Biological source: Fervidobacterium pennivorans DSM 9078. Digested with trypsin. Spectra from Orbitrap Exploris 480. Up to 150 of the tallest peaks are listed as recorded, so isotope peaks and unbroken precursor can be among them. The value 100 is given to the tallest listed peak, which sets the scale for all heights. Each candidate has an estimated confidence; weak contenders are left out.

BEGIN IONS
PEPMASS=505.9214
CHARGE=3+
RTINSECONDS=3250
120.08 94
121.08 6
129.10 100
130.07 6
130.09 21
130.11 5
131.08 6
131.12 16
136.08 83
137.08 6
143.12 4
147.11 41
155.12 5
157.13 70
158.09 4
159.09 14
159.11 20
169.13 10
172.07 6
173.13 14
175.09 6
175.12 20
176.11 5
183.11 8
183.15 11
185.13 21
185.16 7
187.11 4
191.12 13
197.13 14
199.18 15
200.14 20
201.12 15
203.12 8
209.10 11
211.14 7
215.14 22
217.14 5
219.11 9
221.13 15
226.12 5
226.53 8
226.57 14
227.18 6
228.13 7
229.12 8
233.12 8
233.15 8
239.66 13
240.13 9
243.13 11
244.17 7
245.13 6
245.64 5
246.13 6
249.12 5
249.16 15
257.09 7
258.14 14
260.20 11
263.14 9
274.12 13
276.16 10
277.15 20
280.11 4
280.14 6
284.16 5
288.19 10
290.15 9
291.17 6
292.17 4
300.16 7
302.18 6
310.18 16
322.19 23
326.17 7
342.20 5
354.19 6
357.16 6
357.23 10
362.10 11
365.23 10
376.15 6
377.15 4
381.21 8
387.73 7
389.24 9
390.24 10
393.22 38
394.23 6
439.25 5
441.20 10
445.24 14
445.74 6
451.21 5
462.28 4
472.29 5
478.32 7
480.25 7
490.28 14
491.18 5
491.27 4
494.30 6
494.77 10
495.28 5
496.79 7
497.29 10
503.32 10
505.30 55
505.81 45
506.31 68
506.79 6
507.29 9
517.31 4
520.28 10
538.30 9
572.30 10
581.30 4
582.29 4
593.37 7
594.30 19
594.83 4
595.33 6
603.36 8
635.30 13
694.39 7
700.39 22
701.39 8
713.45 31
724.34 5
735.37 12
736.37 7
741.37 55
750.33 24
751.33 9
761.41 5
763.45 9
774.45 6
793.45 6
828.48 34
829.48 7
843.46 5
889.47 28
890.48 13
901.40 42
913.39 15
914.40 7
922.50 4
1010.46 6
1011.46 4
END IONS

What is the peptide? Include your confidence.
IAHAIPYDDMLEK
Match confidence: 0.99

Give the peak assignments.
y1-H2O 129.10, y1-NH3 130.09, y1-H2O isotope 130.11, imm Y 136.08, imm Y isotope 137.08, y1 147.11, a2 157.13, b2 185.13, y2-H2O 258.14, y2 276.16, int. AHA 280.14, b6++ 302.18, b3 322.19, int. DDM 362.10, int. PYD 376.15, y3 389.24, b4 393.22, b4 isotope 394.23, int. AIPY 445.24, int. PYDD 491.18, y4 520.28, b6 603.36, y5 635.30, y6 750.33, y6 isotope 751.33, y7 913.39, y7 isotope 914.40, y8 1010.46, y8 isotope 1011.46

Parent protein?
ABC-type dipeptide transport system, periplasmic component (Ferpe_0409, H9UAK6), residues 306 to 318.

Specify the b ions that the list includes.
b2, b3, b4 and b6.

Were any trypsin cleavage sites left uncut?
None were missed.